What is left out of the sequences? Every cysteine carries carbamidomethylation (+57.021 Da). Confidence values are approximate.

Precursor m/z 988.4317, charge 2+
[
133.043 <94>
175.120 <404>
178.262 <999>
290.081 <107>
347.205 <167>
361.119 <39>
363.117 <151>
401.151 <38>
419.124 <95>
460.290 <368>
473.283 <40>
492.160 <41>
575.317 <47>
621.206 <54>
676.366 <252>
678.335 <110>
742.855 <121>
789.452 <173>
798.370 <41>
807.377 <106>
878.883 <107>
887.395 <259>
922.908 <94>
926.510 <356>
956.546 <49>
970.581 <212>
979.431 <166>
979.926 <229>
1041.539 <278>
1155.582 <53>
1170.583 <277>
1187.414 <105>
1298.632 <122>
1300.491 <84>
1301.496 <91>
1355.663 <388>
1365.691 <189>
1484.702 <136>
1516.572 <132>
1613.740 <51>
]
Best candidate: MACEEGQEDHLTDLATR - high, 99%
Calculated mass: 1974.8411 Da; Explained intensity: 77%; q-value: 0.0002; From protein: Cell division protein ZapA (RHE_CH03493, Q2K4I7); Taxon: Rhizobium etli
Identified fragments:
imm. C(cam): 133.043
y1: 175.120
internal CE: 290.081
y3: 347.205
internal ACE: 361.119
b3: 363.117
internal CEE: 419.124
y4: 460.290
b4: 492.160
y5: 575.317
b5: 621.206
y6: 676.366
y12^2+: 678.335
y13^2+: 742.855
y7: 789.452
y14-H2O^2+: 798.370
y14^2+: 807.377
y15-NH3^2+: 878.883
y15^2+: 887.395
y16^2+: 922.908
y8: 926.510
precursor-H2O^2+: 979.431
precursor-NH3^2+: 979.926
y9: 1041.539
y10: 1170.583
b10: 1187.414
y11: 1298.632
b11: 1300.491
b11 isotope: 1301.496
y12: 1355.663
y13: 1484.702
b13: 1516.572
y14: 1613.740

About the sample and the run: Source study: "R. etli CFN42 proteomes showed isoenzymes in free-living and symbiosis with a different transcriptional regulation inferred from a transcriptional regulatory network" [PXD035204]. Sample species: Rhizobium etli CFN 42. The proteins were cleaved with trypsin. MS/MS on LTQ, fragmentation by HCD.